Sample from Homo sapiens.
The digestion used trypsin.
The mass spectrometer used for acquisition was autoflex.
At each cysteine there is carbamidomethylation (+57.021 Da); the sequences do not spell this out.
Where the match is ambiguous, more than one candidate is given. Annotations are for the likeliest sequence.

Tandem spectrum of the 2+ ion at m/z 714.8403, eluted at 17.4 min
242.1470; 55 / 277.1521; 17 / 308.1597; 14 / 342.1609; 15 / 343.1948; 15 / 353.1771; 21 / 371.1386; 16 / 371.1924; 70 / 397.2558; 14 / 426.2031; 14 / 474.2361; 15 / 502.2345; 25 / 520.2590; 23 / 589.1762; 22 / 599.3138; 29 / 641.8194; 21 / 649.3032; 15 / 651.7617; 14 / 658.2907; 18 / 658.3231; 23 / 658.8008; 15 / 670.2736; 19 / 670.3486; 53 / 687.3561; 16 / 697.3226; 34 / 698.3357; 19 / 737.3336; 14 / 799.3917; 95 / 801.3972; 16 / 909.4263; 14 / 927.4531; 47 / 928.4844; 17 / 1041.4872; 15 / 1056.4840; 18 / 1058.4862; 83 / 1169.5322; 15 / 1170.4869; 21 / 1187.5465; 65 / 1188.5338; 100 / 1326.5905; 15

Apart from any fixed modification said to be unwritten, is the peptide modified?
No.

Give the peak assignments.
{"y3": 397.2558, "y5": 599.3138, "y6": 670.3486, "y7": 799.3917, "y8": 927.4531, "y9": 1058.4862, "y10": 1187.5465, "y11^2": 658.2907, "b2": 242.1470, "b3": 371.1924, "b4": 502.2345, "y8-18": 909.4263, "y10-18": 1169.5322, "y10-17": 1170.4869, "y11-18^2": 649.3032, "b3-18": 353.1771, "a3": 343.1948, "a4": 474.2361}

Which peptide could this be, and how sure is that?
IQEMQEASDHLK (confidence 0.99)

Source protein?
Unconventional myosin-Vc (MYO5C, Q9NQX4), residues 1282 to 1293.

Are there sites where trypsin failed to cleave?
No missed cleavages.